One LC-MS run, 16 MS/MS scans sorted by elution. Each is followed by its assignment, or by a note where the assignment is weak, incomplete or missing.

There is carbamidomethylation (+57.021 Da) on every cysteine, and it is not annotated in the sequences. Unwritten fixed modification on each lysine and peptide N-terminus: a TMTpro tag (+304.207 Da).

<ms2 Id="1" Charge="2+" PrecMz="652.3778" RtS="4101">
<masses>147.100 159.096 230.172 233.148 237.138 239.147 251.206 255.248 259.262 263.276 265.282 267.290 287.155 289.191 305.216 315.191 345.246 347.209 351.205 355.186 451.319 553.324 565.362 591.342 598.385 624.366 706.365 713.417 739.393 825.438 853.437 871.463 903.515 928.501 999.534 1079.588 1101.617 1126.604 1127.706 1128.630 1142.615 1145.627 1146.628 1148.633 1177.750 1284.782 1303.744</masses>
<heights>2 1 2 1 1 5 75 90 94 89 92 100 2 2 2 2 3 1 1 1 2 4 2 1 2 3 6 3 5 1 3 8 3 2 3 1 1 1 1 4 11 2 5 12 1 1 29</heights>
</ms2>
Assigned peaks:
mz,ion
451.32,y1 +K
598.39,y2 +F
713.42,y3 +D
928.50,y6 +GSA
591.34,b4
706.37,b5 +D
853.44,b6 +F
825.44,a6
1303.74,p
305.22,whole tag
Top hit: AGSADFK [40%]

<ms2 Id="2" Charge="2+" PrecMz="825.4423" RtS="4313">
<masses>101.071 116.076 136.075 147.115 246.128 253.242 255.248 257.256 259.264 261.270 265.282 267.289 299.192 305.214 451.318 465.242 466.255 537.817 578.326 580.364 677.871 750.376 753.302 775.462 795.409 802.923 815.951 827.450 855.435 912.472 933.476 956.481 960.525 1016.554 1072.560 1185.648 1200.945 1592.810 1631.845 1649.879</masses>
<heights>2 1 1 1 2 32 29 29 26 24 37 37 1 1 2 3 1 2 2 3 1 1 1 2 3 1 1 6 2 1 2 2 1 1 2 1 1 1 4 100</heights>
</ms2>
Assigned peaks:
mz,ion
451.32,y1 +K
580.36,y2 +E
1072.56,y6
1185.65,y7 +I
465.24,b1 +C
578.33,b2 +I
855.44,b4 +NY
956.48,b5 +T
1649.88,p
136.08,immonium Y
305.21,whole tag
Top hit: CINYTNEK [85%]

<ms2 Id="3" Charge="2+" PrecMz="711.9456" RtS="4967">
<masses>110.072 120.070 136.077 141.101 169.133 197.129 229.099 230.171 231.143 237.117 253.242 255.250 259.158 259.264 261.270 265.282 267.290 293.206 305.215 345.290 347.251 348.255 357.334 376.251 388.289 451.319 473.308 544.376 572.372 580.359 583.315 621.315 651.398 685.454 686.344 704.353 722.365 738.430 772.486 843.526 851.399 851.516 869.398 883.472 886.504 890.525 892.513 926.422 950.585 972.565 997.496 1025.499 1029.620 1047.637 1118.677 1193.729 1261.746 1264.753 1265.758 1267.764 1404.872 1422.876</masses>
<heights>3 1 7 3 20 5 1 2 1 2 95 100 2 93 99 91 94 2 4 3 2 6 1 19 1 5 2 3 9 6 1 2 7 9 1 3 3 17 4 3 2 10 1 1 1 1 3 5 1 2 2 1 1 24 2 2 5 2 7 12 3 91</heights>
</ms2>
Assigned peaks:
mz,ion
451.32,y1 +K
580.36,y2 +E
651.40,y3 +A
738.43,y4 +S
851.52,y5 +I
950.59,y6 +V
1047.64,y7 +P
376.25,b1 +A
473.31,b2 +P
572.37,b3 +V
685.45,b4 +I
772.49,b5 +S
843.53,b6 +A
972.57,b7 +E
1029.62,y7-H2O
348.26,a1
544.38,a3
1422.88,p
305.22,whole tag
Top hit: APVISAEK [90%]

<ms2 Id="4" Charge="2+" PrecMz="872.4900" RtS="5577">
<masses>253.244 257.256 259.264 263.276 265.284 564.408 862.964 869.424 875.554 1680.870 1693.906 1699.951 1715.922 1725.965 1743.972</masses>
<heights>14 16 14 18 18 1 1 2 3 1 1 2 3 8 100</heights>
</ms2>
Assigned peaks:
mz,ion
564.41,y2 +LK
875.55,y5 +PDV
869.42,b6
1743.97,p
Top hit: SSGT[Dehydrated]SYPDVLK [10%]; else S[Dehydrated]SGTSYPDVLK [10%]; else SS[Dehydrated]GTSYPDVLK [10%]; else SSGTS[Dehydrated]YPDVLK [10%]
The fragments leave the site open.

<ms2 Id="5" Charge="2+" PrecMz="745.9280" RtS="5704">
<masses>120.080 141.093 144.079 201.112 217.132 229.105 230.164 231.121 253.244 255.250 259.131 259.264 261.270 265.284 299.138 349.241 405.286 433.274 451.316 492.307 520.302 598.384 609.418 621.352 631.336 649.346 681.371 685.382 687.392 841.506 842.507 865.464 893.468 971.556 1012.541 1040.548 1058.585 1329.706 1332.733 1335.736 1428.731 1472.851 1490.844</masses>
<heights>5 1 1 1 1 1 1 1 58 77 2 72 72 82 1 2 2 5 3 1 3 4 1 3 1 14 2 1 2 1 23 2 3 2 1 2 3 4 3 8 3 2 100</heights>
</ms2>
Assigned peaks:
mz,ion
451.32,y1 +K
598.38,y2 +F
842.51,y4 +PF
971.56,y5 +E
1058.59,y6 +S
433.27,b1 +Q
520.30,b2 +S
649.35,b3 +E
893.47,b5 +PF
1040.55,b6 +F
631.34,b3-H2O
405.29,a1
492.31,a2
621.35,a3
1012.54,a6
1490.84,p
120.08,immonium F
Top hit: QSEPFFK [55%]

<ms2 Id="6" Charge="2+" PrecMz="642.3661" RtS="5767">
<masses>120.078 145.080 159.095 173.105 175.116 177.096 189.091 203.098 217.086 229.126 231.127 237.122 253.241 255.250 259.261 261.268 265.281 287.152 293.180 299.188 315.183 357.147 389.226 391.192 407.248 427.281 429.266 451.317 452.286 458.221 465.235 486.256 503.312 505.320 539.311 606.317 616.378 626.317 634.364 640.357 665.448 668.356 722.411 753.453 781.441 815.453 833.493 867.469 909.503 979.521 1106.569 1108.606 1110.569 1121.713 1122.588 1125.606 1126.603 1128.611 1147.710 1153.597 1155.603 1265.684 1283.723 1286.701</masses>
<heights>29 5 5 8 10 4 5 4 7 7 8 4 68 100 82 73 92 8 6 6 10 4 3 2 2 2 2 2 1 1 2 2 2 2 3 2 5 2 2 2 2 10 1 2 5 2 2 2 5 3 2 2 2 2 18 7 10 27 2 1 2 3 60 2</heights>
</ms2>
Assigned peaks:
mz,ion
175.12,y1 +R
616.38,y5
452.29,b1 +F
539.31,b2 +S
668.36,b3 +E
781.44,b4 +I
909.50,b5 +Q
640.36,a3
1283.72,p
120.08,immonium F
Top hit: FSEIQLSR [70%]

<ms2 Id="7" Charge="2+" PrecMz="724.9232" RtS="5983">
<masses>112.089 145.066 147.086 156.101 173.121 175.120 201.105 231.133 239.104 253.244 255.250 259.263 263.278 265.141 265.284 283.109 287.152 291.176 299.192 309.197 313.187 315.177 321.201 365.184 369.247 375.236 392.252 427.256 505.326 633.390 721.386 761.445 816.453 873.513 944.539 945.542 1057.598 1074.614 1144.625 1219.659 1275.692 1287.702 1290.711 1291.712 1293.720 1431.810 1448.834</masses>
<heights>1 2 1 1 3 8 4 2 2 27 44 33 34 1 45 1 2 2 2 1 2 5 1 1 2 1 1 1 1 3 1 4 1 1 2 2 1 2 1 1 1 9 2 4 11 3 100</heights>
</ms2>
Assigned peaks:
mz,ion
175.12,y1 +R
375.24,y3 +VT
816.45,y7
1057.60,y9 +LQ
392.25,b1 +S
505.33,b2 +L
633.39,b3 +Q
761.45,b4 +Q
1074.61,b7 +LAE
1448.83,p
Top hit: SLQQLAEVTR [70%]

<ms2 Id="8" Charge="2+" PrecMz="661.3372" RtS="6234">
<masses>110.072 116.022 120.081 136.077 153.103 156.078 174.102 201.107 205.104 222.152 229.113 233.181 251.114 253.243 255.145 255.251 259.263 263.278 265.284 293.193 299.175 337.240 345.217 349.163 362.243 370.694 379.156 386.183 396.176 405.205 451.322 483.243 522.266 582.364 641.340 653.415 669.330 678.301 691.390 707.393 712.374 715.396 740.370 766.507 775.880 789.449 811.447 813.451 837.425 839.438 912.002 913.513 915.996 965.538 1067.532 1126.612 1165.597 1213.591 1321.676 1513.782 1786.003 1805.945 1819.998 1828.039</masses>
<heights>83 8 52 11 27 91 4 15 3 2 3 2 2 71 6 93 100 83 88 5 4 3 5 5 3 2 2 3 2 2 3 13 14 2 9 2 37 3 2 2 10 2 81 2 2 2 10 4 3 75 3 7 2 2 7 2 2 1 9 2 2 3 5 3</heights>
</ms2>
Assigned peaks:
mz,ion
156.08,y1 +H
255.15,y2 +V
386.18,y3 +M
483.24,y4 +P
362.24,b1 +G
522.27,b2 +C
669.33,b3 +F
740.37,b4 +A
839.44,b5 +V
1067.53,b7 +PM
641.34,a3
712.37,a4
811.45,a5
1321.68,p
110.07,immonium H
120.08,immonium F
Top hit: GCFAVPMVH [99%]

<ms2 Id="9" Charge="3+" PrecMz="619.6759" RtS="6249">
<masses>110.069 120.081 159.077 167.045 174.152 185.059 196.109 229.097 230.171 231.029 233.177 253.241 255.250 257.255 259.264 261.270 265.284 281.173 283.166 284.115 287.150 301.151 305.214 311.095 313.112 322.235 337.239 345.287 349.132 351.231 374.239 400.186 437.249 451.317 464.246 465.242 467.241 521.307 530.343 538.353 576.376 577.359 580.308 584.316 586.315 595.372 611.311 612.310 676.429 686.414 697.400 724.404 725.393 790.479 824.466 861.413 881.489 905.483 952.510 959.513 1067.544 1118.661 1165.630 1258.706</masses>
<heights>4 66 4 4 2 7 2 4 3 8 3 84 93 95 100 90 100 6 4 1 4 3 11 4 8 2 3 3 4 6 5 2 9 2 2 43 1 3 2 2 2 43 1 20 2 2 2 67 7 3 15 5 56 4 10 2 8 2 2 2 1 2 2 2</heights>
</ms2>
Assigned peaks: no ion series assigned
Top hit: unassigned

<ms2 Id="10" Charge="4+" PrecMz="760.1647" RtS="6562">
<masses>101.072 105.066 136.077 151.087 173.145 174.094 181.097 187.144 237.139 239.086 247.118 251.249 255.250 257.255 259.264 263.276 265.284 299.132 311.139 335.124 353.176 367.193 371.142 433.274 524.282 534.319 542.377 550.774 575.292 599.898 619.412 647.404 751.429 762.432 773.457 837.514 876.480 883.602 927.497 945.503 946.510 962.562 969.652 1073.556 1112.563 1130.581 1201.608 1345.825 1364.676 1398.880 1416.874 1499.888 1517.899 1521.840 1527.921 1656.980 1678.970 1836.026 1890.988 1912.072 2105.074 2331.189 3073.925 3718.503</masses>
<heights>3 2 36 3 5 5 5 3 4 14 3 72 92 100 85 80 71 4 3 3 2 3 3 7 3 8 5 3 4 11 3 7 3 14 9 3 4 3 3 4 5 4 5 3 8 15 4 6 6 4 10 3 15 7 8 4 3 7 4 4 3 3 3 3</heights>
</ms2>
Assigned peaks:
mz,ion
542.38,y4^2+
599.90,y5^2+ +D
1345.83,y6 +F
1416.87,y7 +A
773.46,y8^2+ +E
433.27,b1 +Q
534.32,b2 +T
647.40,b3 +I
762.43,b4 +D
876.48,b5 +N
945.50,b6 +S[Dehydrated]
1073.56,b7 +Q
1130.58,b8 +G
1201.61,b9 +A
1364.68,b10 +Y
1398.88,y7-H2O
1527.92,y8-H2O
927.50,b6-H2O
1112.56,b8-H2O
619.41,a3
101.07,immonium Q
136.08,immonium Y
Top hit: QTIDNS[Dehydrated]QGAYQEAFDISKK [90%]

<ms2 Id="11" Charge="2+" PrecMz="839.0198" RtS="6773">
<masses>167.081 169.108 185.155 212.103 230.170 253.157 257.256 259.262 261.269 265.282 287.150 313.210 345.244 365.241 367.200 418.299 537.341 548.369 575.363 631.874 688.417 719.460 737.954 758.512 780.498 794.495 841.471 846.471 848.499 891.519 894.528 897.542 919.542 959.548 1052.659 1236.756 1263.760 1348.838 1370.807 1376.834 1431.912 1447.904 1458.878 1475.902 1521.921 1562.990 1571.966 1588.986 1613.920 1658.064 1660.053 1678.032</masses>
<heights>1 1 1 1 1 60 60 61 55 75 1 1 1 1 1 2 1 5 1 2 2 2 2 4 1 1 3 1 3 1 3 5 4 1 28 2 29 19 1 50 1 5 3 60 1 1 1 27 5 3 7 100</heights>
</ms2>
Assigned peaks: no ion series assigned
Top hit: unknown

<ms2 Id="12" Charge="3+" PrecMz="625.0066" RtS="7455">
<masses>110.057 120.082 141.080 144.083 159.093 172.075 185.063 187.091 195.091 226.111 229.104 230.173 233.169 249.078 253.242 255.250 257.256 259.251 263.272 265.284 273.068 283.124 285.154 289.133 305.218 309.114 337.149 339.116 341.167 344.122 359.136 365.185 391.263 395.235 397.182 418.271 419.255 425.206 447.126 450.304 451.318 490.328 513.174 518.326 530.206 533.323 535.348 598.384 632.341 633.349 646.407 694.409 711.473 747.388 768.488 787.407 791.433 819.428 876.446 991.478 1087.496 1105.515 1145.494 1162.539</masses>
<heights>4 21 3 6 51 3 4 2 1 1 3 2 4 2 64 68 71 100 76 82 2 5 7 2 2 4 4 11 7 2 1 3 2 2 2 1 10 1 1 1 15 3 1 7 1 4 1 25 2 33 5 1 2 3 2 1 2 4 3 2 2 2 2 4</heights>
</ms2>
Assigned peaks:
mz,ion
451.32,y1 +K
598.38,y2 +F
711.47,y3 +L
768.49,y4 +G
419.26,b1 +N
518.33,b2 +V
633.35,b3 +D
819.43,b4 +W
876.45,b5 +G
991.48,b6 +D
1105.52,b7 +N
1162.54,b8 +G
1087.50,b7-H2O
391.26,a1
490.33,a2
791.43,a4
285.15,NGL internal
359.14,DWG internal
120.08,immonium F
159.09,immonium W
Top hit: NVDWGDNGLFK [99%]

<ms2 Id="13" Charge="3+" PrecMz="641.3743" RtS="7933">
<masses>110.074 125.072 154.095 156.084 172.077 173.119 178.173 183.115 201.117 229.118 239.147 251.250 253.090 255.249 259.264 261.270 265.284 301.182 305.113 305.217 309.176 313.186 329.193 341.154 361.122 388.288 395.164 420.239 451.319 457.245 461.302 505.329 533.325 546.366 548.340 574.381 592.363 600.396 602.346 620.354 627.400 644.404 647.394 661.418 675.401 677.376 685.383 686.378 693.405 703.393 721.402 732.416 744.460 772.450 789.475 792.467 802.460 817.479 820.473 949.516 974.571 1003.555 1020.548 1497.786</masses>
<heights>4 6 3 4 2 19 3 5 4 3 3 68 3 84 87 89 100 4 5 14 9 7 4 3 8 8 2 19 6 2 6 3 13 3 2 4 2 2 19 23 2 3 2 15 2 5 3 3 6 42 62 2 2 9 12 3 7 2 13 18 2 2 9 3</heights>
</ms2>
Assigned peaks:
mz,ion
451.32,y1 +K
661.42,y3 +N[Ammonia-loss]L
789.48,y4 +Q
420.24,b1 +D
533.33,b2 +L
620.35,b3 +S
721.40,b4 +T
820.47,b5 +V
949.52,b6 +E
1020.55,b7 +A
772.45,y4-NH3
602.35,b3-H2O
703.39,b4-H2O
802.46,b5-H2O
505.33,a2
592.36,a3
693.41,a4
313.19,ALQ internal
Top hit: DLSTVEALQN[Ammonia-loss]LK [70%]

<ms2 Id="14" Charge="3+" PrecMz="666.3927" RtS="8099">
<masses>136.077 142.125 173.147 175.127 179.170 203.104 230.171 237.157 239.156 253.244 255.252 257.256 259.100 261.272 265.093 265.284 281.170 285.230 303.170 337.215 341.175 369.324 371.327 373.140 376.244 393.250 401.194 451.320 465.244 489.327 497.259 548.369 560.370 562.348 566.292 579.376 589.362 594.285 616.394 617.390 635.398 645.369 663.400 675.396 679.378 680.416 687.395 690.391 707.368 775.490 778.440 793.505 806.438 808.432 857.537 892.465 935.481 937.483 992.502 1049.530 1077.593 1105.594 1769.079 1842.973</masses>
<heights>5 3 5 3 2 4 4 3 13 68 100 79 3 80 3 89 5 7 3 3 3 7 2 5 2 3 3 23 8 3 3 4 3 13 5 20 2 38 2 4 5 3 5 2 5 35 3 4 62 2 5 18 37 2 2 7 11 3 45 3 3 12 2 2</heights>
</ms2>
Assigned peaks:
mz,ion
451.32,y1 +K
579.38,y2 +Q
680.42,y3 +T
793.51,y4 +L
465.24,b1 +C
594.29,b2 +E
707.37,b3 +L
806.44,b4 +V
935.48,b5 +E
992.50,b6 +G
1105.59,b7 +L
562.35,y2-NH3
663.40,y3-NH3
775.49,y4-H2O
566.29,a2
679.38,a3
778.44,a4
1077.59,a7
Top hit: CELVEGLVLTQK [99%]

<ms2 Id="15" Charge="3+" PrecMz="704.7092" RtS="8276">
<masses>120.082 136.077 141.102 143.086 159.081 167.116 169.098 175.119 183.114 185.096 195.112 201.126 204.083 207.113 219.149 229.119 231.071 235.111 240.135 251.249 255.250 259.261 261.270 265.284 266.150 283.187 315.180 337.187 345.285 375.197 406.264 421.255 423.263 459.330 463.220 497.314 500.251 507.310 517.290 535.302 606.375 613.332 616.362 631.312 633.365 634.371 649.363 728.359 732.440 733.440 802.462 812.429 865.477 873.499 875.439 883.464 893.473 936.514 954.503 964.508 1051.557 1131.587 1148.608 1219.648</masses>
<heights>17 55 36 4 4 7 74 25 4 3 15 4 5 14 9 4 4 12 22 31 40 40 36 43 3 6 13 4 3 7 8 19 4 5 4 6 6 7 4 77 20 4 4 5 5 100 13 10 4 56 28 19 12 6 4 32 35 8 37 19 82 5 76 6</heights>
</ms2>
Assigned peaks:
mz,ion
175.12,y1 +R
421.26,y3 +FV
649.36,y5 +ID
812.43,y6 +Y
883.46,y7 +A
954.50,y8 +A
1051.56,y9 +P
1148.61,y10 +P
1219.65,y11 +A
406.26,b1 +T
535.30,b2 +E
634.37,b3 +V
733.44,b4 +V
893.47,b5 +C
964.51,b6 +A
1131.59,y10-NH3
517.29,b2-H2O
616.36,b3-H2O
507.31,a2
606.38,a3
865.48,a5
936.51,a6
141.10,AP-CO internal
167.12,PP-CO internal
169.10,AP internal
195.11,PP internal
229.12,EV internal
240.14,PAA internal
266.15,APP internal
337.19,APPA internal
463.22,AYID internal
500.25,PPAAY internal
613.33,PPAAYI internal
631.31,PAAYID internal
120.08,immonium F
136.08,immonium Y
Top hit: TEVVCAPPAAYIDFVR [99%]

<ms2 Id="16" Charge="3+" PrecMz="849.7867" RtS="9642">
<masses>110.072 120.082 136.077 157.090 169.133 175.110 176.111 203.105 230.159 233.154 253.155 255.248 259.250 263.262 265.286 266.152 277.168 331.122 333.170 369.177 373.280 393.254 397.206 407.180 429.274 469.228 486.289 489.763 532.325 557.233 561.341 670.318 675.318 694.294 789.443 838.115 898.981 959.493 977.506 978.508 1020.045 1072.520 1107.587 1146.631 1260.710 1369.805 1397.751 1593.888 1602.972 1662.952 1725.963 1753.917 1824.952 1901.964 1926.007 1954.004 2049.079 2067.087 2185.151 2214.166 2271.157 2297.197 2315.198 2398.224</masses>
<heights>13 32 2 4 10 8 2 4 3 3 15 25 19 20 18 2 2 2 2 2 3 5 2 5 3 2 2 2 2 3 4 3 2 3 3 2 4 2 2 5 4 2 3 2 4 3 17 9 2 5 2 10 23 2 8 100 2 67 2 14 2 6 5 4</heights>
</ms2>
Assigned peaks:
mz,ion
233.15,y2 +TL
561.34,b2 +QQ
789.44,b4 +LD
977.51,b6 +ST
1260.71,b9 +IGI
1397.75,b10 +H
1593.89,b12 +PV
1753.92,b13 +C
1824.95,b14 +A
1954.00,b15 +E
2067.09,b16 +I
2214.17,b17 +F
1107.59,b17^2+
2315.20,b18 +T
959.49,b6-H2O
2049.08,b16-H2O
2297.20,b18-H2O
2398.22,b19-H2O
1926.01,a15
670.32,PVCAEI internal
110.07,immonium H
120.08,immonium F
Top hit: QQLDSTIGIHPVCAEIFTTL [99%]

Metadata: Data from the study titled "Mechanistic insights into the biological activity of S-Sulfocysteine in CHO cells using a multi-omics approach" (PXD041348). Sample organism: Cricetulus griseus. Recorded for this sample: run type: fraction series; strain: CHO-K1 GS; material: cells; extract: tryptic peptides, high pH reversed-phase fraction; fraction: fraction 3. Peptides were generated by digestion with trypsin. The measurements were made on timsTOF Pro.